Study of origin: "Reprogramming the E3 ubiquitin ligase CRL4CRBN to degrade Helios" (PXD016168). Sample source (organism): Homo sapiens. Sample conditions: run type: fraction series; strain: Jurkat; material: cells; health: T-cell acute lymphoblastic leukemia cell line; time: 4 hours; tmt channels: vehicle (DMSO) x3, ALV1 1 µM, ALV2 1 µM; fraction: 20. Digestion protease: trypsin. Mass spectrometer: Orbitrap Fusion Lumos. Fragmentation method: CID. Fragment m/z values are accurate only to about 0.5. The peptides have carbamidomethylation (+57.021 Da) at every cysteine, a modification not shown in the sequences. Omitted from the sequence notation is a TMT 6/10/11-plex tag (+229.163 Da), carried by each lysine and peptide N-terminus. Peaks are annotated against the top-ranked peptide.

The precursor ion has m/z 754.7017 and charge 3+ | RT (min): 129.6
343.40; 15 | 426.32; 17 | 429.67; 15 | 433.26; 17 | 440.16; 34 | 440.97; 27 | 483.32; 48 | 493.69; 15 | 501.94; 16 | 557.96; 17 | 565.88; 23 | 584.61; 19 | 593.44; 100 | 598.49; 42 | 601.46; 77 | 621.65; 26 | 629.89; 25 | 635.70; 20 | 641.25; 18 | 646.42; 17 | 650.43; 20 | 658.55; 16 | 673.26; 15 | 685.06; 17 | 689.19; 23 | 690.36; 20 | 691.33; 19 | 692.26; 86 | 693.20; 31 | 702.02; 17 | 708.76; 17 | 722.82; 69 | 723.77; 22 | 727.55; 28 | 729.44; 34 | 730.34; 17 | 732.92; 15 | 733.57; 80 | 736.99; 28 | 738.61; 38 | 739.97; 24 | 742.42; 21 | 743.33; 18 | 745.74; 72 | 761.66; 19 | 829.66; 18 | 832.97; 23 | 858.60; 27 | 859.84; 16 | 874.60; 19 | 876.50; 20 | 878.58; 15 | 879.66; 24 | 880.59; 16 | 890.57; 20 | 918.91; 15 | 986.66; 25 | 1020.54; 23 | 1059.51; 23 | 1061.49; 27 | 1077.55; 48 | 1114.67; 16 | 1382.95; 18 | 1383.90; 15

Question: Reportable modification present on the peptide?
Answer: Yes, it carries oxidation on M13.

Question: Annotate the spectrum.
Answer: b9^2 = 593.44, y11 = 1077.55, y5 = 483.32, y6 = 598.49, y7 = 729.44, b5-H2O = 727.55, b6 = 858.60, b7 = 986.66, y12-H2O^2 = 565.88, b14^2 = 832.97, y10 = 1020.54, y11-H2O = 1059.51, b11^2 = 650.43, b15^2 = 890.57, y8 = 876.50, b12-H2O^2 = 685.06, y7 13C = 730.34, y4 = 426.32, b4 = 646.42, b8 = 1114.67, y10-H2O^2 = 501.94

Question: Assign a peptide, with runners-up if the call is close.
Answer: TPMSVLQQAGGSM[+15.9949]MDGPGPR (0.95)

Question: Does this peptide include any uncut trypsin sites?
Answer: No site was missed.

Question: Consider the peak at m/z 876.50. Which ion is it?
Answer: The signal at m/z 876.50 corresponds to y8, namely the last 8 residues (MMDGPGPR), charge 1+.

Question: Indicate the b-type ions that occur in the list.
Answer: b4, b6, b7, b8, b9, b11, b14 and b15.

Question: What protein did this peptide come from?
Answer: Serine/arginine repetitive matrix protein 2 (SRRM2, Q9UQ35), residues 2144 to 2163.